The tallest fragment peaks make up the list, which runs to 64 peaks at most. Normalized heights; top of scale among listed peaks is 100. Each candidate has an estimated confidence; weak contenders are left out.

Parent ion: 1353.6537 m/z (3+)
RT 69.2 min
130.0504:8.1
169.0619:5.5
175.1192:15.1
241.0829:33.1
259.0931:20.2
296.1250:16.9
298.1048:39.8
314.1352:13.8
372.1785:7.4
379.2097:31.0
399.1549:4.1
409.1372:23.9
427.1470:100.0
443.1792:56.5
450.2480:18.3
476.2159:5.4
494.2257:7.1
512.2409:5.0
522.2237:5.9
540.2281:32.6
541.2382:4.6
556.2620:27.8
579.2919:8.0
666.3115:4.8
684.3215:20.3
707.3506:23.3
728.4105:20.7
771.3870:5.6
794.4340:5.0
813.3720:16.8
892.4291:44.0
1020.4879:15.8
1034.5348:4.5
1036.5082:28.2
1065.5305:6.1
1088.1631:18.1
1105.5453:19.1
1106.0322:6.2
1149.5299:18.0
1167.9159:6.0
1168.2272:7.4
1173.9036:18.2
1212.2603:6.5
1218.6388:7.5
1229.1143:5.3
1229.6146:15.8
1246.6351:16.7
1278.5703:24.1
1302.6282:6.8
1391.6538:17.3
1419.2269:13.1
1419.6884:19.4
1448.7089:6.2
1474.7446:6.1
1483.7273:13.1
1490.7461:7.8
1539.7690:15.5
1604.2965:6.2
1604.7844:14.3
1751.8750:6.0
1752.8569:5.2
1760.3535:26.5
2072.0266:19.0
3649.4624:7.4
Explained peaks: 427.1470 b4, 443.1792 internal PSEE, 892.4291 y8, 298.1048 b3, 241.0829 internal EE-18, 540.2281 b5, 379.2097 y3, 1036.5082 y18(2+), 556.2620 internal PSEEL, 1760.3535 y31(2+), 1278.5703 y11, 409.1372 b4-18, 707.3506 y6, 684.3215 internal PSEELQ, 259.0931 internal EE, 2072.0266 y18, 450.2480 y4, 1149.5299 y10, 1391.6538 y12, 296.1250 internal PSE-18, 1246.6351 y22(2+), 1020.4879 y9, 175.1192 y1, 314.1352 internal PSE, 579.2919 y5, 1490.7461 y13, 372.1785 internal EEL, 522.2237 b5-18, 169.0619 b2, 399.1549 a4
Proposed sequence: [-17.0265]-QGEELPSEELQESQGLLHPQEVQVLEEQGQQEAGFR (90%)
Chemical formula: C173H268N48O65
Mass error: +6.2 ppm
Share of listed intensity explained: 69%
Bonds covered: 17 of 35
Protein: Rho guanine nucleotide exchange factor 35 (ARHGEF35, A5YM69)
Position in protein: 206-241
Species: Homo sapiens
Neutral mass: 4057.939 Da

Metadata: The sample originates from Homo sapiens. The proteins underwent trypsin digestion. Frag. method: HCD.